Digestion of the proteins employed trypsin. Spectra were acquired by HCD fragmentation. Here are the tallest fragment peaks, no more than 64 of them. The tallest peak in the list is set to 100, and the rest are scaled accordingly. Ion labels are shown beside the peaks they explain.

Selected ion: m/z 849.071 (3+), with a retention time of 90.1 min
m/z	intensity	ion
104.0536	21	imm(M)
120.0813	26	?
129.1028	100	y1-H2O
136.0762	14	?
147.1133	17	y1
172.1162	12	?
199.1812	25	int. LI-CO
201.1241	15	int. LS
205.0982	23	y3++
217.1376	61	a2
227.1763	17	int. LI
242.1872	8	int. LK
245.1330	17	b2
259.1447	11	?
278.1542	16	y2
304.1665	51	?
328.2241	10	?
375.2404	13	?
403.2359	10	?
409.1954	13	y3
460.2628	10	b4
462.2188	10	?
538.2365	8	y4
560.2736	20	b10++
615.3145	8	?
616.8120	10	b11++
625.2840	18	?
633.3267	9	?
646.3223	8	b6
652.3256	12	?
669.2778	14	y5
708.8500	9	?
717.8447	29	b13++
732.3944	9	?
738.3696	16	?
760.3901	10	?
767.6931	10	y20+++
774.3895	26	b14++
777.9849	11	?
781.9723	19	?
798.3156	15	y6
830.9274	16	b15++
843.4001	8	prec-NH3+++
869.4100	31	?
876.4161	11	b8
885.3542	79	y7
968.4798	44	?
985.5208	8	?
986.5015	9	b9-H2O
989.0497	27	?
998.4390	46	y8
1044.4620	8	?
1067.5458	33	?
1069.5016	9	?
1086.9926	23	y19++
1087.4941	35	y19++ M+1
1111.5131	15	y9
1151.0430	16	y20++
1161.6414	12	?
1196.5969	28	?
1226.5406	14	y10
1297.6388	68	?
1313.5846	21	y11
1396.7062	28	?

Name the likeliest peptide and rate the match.
1. MLKSDATEKDLSDLISEMEMMK (prob. 99%)